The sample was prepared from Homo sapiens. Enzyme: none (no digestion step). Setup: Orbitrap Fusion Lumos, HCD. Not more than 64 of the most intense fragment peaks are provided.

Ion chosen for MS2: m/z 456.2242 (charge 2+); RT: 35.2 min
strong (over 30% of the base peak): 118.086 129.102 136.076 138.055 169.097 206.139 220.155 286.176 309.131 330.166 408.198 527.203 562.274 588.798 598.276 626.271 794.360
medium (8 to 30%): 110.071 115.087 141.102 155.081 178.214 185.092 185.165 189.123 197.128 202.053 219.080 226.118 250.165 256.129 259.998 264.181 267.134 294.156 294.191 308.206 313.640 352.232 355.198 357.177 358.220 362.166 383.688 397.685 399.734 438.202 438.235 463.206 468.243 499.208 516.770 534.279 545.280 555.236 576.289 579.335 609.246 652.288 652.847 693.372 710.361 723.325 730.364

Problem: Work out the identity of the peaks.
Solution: 626.271: b6; 286.176: y3; 408.198: int NGHV; 527.203: b5; 794.360: b8; 309.131: int NGH; 598.276: a6; 562.274: b6-CH4SO; 118.086: y1; 110.071: H immonium; 499.208: a5; 693.372: y7; 313.640: b6++; 397.685: b8++; 362.166: b7++; 219.080: b2; 730.364: b8-CH4SO; 189.123: y2; 463.206: b5-CH4SO; 723.325: b7; 155.081: b2-CH4SO; 294.156: int GHV; 609.246: b6-NH3

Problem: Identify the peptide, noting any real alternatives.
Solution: AM[+15.9949]NGHVPAV 99%

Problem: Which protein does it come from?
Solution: Ankyrin repeat and KH domain-containing protein 1 (ANKHD1, Q8IWZ3), residues 1198 to 1206.

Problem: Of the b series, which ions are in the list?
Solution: b2, b5, b6, b7 and b8.